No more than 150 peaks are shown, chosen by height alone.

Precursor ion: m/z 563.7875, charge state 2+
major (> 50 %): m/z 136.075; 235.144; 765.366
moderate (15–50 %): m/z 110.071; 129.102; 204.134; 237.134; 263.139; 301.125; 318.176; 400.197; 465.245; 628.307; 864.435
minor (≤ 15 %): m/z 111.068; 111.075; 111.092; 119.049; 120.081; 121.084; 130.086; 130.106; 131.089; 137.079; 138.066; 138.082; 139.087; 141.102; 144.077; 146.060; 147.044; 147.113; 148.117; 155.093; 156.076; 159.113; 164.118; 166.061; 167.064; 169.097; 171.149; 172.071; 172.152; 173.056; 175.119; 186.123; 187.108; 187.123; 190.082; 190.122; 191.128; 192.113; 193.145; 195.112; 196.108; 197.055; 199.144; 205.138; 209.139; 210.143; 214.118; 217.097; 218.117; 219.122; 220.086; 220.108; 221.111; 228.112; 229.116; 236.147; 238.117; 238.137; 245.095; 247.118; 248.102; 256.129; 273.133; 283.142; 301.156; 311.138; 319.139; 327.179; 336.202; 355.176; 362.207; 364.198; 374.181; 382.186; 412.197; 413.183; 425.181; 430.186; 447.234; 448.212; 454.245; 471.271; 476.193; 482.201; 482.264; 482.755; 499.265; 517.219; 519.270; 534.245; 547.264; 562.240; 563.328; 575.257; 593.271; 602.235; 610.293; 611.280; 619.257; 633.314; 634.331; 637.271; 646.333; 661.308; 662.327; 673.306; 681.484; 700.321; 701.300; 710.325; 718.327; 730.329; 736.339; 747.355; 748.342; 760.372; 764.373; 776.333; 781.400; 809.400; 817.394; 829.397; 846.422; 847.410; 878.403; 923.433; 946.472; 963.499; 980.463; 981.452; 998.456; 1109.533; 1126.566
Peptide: YVVHYFNGK (99%)
Modifications: none | Chemical formula: C55H75N13O13 | Precursor error: -0.3 ppm | Matched intensity: 83% | Bond coverage: 8 of 8 | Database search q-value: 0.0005
Fragment annotation: imm H at 110.071 | imm H isotope at 111.075 | imm F at 120.081 | imm F isotope at 121.084 | y1-H2O at 129.102 | y1-NH3 at 130.086 | y1-H2O isotope at 130.106 | y1-NH3 isotope at 131.089 | imm Y at 136.075 | imm Y isotope at 137.079 | imm Y 2nd isotope at 138.082 | int(NG-CO) at 144.077 | y1 at 147.113 | y1 isotope at 148.117 | int(VV-CO) at 171.149 | int(NG) at 172.071 | int(VV-CO) isotope at 172.152 | y2-H2O at 186.123 | y2-NH3 at 187.108 | int(VV) at 199.144 | y2 at 204.134 | y2 isotope at 205.138 | int(VH-CO) at 209.139 | int(VH-CO) isotope at 210.143 | a2 at 235.144 | a2 isotope at 236.147 | int(VH) at 237.134 | int(VH) isotope at 238.137 | b2 at 263.139 | int(YF-CO) at 283.142 | int(YF) at 311.138 | y3 at 318.176 | int(FNG) at 319.139 | int(VVH) at 336.202 | b3 at 362.207 | int(VHY) at 400.197 | int(YFN) at 425.181 | y4-H2O at 447.234 | y4 at 465.245 | a4 at 471.271 | int(YFNG) at 482.201 | b4 at 499.265 | int(VHYF) at 547.264 | int(HYFN) at 562.240 | y5-NH3 at 611.280 | y5 at 628.307 | a5 at 634.331 | b5 at 662.327 | y6-NH3 at 748.342 | y6 at 765.366 | a6 at 781.400 | b6 at 809.400 | y7-NH3 at 847.410 | y7 at 864.435 | b7 at 923.433 | y8-NH3 at 946.472 | y8 at 963.499 | b8 at 980.463 | prec at 1126.566

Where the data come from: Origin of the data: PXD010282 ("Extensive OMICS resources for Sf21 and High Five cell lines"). Organisms in this study: Spodoptera frugiperda and Trichoplusia ni. The sample: strain: Sf21; material: cells; extract: tryptic peptides, high pH reversed-phase prefractionated; method: MaxQuant Andromeda peak list, HCD FTMS. The digestion used trypsin. These are deconvoluted peaks, so an ion of higher charge, the precursor included, can appear at its 1+ m/z.